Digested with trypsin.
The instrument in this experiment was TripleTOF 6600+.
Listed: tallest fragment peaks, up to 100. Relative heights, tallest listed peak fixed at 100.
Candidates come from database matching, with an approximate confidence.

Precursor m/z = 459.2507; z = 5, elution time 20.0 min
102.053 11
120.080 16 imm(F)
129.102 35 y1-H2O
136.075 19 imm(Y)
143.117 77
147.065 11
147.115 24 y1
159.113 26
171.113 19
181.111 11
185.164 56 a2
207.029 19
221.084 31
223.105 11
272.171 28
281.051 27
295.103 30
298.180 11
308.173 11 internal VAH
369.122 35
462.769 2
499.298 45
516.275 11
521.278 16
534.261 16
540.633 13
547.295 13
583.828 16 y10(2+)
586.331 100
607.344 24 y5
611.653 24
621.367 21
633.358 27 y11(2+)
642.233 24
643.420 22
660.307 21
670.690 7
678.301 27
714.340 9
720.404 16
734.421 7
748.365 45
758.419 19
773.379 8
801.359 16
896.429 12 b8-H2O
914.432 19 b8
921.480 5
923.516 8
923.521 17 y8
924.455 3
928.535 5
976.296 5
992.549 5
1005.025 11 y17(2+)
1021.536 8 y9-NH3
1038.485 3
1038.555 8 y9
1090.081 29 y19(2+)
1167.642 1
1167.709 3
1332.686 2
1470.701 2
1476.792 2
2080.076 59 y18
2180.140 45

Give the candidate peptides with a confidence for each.
LVAHNYESIVKDTSKDVFVK, very high

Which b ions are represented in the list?
b8.

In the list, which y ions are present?
y1, y5, y8, y9, y10, y11, y17, y18 and y19.

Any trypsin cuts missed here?
2 missed, following K11 and K15.